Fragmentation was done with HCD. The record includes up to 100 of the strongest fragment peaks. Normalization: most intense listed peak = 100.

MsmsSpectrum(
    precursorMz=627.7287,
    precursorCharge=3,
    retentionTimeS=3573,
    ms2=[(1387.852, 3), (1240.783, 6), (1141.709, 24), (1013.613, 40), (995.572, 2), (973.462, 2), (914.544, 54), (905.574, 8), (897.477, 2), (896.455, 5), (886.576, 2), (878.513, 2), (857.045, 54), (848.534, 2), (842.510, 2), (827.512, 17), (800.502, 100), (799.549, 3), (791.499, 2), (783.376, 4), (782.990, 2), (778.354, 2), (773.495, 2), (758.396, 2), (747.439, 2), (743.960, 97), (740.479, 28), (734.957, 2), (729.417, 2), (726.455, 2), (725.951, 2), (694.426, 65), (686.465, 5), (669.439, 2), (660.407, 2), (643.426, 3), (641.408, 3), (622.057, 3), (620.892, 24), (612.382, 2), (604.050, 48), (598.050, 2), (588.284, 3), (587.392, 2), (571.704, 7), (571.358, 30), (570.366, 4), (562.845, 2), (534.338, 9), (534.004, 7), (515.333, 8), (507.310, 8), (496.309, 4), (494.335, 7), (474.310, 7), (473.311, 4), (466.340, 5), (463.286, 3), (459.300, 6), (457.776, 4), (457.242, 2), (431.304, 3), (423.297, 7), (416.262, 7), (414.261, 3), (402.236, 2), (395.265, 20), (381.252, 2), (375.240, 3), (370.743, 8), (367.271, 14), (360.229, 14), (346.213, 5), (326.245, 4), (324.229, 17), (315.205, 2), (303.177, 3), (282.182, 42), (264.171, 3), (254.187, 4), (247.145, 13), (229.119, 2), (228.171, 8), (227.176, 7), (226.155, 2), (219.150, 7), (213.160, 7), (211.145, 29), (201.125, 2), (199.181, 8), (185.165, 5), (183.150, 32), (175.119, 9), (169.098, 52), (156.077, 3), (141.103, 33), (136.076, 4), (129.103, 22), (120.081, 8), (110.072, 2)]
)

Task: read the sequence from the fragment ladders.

The precursor m/z of 627.7287 at charge 3+ translates to a neutral mass of 1880.164 Da.

y series, reading in from the C-terminus, initial value water plus a proton (19.018):
y1 175.119: +156.101 = R
y2 303.177: +128.058 = Q
y3 416.262: +113.085 = L/I
y4 515.333: +99.071 = V
y5 643.426: +128.093 = K
y7 827.512: +184.086 = possibly P + S (order not shown)
y8 914.544: +87.032 = S
y9 1013.613: +99.069 = V
y11 1240.783: +227.170 = possibly K + V (order not shown)
y12 1387.852: +147.069 = F
The whole peptide (MH+) lies 493.32 above the last y ion, matching residues not identified by this step

b ions: N-terminus first, starting mass one proton (1.007):
b2 169.098: +168.091 = possibly A + P (order not shown)
b3 282.182: +113.084 = L/I
b4 395.265: +113.083 = L/I
b5 494.335: +99.070 = V
b6 641.408: +147.073 = F
b7 740.479: +99.071 = V
b(n) 1141.709: +401.230 = residues not identified by this step

Given the precursor mass, the b ion at 740.479 and the y ion at 1013.613 break bonds that are 128.09 apart: K
Given the precursor mass, the b ion at 1141.709 and the y ion at 827.512 break bonds that are 87.04 apart: S
Given the precursor mass, the b ion at 1141.709 and the y ion at 643.426 break bonds that are 97.04 apart: P

Sequence with mass gaps: <gap 168.091>LLVFVKVSSPKVLQR. Mass does not tell L from I, so L stands for either.

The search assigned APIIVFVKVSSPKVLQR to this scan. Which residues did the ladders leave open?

AP weighs 168.090, for the gap of 168.091.
The whole peptide comes to 1880.161 Da, against 1880.164 measured.

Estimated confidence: firm, 99%
Peaks accounted for:
imm(F): 120.081
a2: 141.103
b2: 169.098
y1: 175.119
int. PI-28: 183.150
int. IV-28: 185.165
int. II-28: 199.181
int. PI: 211.145
int. IV: 213.160
int. VF-28: 219.150
int. PK: 226.155
int. II: 227.176
int. VK: 228.171
int. VF: 247.145
a3: 254.187
b3-18: 264.171
b3: 282.182
y2: 303.177
int. KVS: 315.205
int. PII: 324.229
int. IIV: 326.245
int. VFV: 346.213
int. IVF: 360.229
a4: 367.271
y6^2: 370.743
int. FVK: 375.240
b4: 395.265
int. KVSS: 402.236
y7^2: 414.261
y3: 416.262
int. PIIV: 423.297
y8^2: 457.776
int. IVFV: 459.300
a5: 466.340
int. IIVF: 473.311
int. VFVK: 474.310
b5: 494.335
y9^2: 507.310
y4: 515.333
y14^3: 534.004
y14^3 13C: 534.338
b11-17^2: 562.845
int. PIIVF: 570.366
b11^2: 571.358
y16^3: 604.050
y11-17^2: 612.382
y11^2: 620.892
p-17^3: 622.057
b6: 641.408
y5: 643.426
int. PIIVFV: 669.439
y12^2: 694.426
y13-18^2: 734.957
b7: 740.479
y13^2: 743.960
y14-18^2: 791.499
y14^2: 800.502
y7: 827.512
y15-17^2: 848.534
y15^2: 857.045
y16^2: 905.574
y8: 914.544
y9: 1013.613
b11: 1141.709
y11: 1240.783
y12: 1387.852